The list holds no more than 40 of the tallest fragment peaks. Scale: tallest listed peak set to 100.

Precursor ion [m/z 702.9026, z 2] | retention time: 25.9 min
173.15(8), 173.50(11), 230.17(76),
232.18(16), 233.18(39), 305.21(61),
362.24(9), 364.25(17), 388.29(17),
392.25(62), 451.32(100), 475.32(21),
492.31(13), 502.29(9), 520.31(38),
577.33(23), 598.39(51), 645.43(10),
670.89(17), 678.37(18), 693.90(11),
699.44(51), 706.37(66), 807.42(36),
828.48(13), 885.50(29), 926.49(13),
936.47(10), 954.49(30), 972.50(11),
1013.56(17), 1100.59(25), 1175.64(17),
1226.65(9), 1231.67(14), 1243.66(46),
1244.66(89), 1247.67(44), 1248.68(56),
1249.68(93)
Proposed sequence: [+304.2071]-SQGETFK[+304.2071]
Est. probability: 99%
Also possible: nothing close
Mods: a TMTpro tag on the N-terminus and a TMTpro tag on K7; Molecular formula: C50[13C]14H103N11[15N]4O19; Precursor mass error: +0.1 ppm; Share of listed intensity explained: 51%; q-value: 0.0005; Protein: Ecotropic viral integration site 2A (Evi2a, A6HH89); Protein's organism: Rattus norvegicus; Precursor neutral mass: 1403.791 Da
Peak labels: 305.21 [intact tag] | 364.25 [a1] | 392.25 [b1] | 451.32 [y1] | 492.31 [a2] | 502.29 [b2-18] | 520.31 [b2] | 577.33 [b3] | 598.39 [y2] | 678.37 [a4] | 693.90 [prec-18(2+)] | 699.44 [y3] | 706.37 [b4] | 807.42 [b5] | 828.48 [y4] | 885.50 [y5] | 926.49 [a6] | 936.47 [b6-18] | 954.49 [b6] | 1013.56 [y6]

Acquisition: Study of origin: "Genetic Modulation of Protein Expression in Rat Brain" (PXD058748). The material is from Rattus norvegicus. Recorded for this sample: material: whole brain. Enzyme: trypsin. MS2 spectra: HCD, acquired on Orbitrap Fusion.